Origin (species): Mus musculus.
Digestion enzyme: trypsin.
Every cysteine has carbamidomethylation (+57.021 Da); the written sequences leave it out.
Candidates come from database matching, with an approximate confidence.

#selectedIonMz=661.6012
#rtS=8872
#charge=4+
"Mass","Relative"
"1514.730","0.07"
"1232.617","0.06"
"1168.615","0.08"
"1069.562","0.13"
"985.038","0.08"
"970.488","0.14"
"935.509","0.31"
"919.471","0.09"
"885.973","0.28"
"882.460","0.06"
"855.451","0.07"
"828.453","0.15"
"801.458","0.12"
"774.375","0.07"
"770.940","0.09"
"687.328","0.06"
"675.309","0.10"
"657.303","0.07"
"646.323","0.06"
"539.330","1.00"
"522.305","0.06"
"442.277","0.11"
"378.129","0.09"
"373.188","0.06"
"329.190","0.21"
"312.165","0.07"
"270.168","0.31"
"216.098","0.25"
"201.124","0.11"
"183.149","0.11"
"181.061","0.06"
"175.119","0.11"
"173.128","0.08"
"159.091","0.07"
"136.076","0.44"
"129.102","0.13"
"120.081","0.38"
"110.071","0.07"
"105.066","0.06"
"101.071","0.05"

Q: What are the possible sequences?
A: SQLSCVVVDDIERLLDYVPIGPR
Certainty: almost certain

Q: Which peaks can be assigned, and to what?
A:
| m/z | ion |
|---|---|
| 101.071 | Q immonium |
| 136.076 | Y immonium |
| 173.128 | LS-CO internal |
| 175.119 | y1 |
| 201.124 | LS internal |
| 216.098 | b2 |
| 270.168 | y5++ |
| 312.165 | y3-NH3 |
| 329.190 | y3 |
| 442.277 | y4 |
| 522.305 | y5-NH3 |
| 539.330 | y5 |
| 657.303 | b6-H2O |
| 675.309 | b6 |
| 770.940 | y13++ |
| 774.375 | b7 |
| 801.458 | y7 |
| 828.453 | y14++ |
| 855.451 | b8-H2O |
| 885.973 | y15++ |
| 935.509 | y16++ |
| 985.038 | y17++ |

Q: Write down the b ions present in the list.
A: b2, b6 and b7.